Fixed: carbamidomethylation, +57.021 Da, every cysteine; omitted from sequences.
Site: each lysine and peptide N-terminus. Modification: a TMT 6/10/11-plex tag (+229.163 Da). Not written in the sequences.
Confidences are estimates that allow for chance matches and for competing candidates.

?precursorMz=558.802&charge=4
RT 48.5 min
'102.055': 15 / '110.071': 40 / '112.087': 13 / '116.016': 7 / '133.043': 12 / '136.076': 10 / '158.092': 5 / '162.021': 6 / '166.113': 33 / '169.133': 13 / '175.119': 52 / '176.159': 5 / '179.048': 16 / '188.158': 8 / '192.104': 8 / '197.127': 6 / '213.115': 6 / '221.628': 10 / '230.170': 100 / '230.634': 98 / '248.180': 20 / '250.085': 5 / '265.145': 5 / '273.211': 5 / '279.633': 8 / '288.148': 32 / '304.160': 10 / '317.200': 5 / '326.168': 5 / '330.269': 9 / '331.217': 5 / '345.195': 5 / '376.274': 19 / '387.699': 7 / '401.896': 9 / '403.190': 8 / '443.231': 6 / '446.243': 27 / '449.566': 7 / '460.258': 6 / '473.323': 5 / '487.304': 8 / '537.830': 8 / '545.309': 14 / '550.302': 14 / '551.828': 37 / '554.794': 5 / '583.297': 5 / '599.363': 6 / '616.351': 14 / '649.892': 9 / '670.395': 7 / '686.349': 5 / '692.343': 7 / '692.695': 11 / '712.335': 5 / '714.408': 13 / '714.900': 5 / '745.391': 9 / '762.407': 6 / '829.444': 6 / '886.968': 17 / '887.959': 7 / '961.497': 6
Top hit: SEVAEKPVETEN[Deamidated]ERR (near certain)
Cleavages seen: 12 of 14
Protein match: Inter-alpha-trypsin inhibitor heavy chain 4 (ITIH4, A0ABI7XZM6)
Protein positions: 656-670
Organism: Felis catus
Precursor neutral mass: 2231.179 Da
Order taken from the database: P7-V8, T10-E11
What each peak is: y1 = 175.12 | y2 = 331.22 | y2 2+ = 166.11 | y3 = 460.26 | y3 2+ = 230.63 | y4 2+ = 288.15 | y6 2+ = 403.19 | b1 = 317.20 | b2 = 446.24 | b3 = 545.31 | b4 = 616.35 | b5 = 745.39 | b6 2+ = 551.83 | b8 2+ = 649.89 | b9 2+ = 714.41 | b11 2+ = 829.44 | b12 2+ = 886.97 | y1-NH3 = 158.09 | y3-NH3 = 443.23 | y3-H2O 2+ = 221.63 | y4-NH3 2+ = 279.63 | internal-PV-CO = 169.13 | internal-PV = 197.13 | internal-PVE = 326.17 | internal-EK = 487.30 | E immonium = 102.06 | R-NH3 immonium = 112.09 | tag ion = 230.17

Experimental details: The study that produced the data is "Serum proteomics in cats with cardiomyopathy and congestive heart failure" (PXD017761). Material from Felis catus was analysed. Recorded for this sample: material: serum. The protein sample was treated with trypsin for digestion. MS instrument: Q Exactive.